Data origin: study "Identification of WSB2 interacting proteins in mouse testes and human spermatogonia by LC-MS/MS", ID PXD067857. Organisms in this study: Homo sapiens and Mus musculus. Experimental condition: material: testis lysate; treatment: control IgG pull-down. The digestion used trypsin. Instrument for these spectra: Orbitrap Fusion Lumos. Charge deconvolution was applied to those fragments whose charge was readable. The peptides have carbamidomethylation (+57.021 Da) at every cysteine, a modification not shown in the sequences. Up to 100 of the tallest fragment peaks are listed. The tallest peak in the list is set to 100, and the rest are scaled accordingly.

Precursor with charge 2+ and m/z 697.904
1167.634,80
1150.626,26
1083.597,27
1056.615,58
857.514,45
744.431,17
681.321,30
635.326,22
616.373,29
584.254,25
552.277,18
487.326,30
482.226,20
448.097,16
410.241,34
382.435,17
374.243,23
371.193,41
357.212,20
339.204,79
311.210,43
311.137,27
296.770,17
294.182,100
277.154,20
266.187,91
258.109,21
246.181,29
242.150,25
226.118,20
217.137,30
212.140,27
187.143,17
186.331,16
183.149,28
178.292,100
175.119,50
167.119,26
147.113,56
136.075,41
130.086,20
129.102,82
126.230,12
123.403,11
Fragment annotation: 147.11 is y1+ +K, 246.18 is y2+ +V, 374.24 is y3+ +Q, 487.33 is y4+ +L, 616.37 is y5+ +E, 744.43 is y6+ +Q, 857.51 is y7+ +L, 1056.62 is y9+ +AQ, 1167.63 is y10+ +E[-18.0106], 339.20 is b3+ +KVE[-18.0106], 410.24 is b4+ +A, 129.10 is y1-H2O+, 130.09 is y1-NH3+, 357.21 is y3-NH3+, 1150.63 is y10-NH3+, 311.21 is a3+, 311.14 is int E[-18.0106]AQ, 371.19 is int LQE
Putative IDs:
1) KVE[-18.0106]AQLQELQVK: very likely
Calculated monoisotopic mass: 1393.7929 Da
Explained intensity: 47%
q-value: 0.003
Neutral mass: 1393.793 Da
Order taken from the database: K1-V2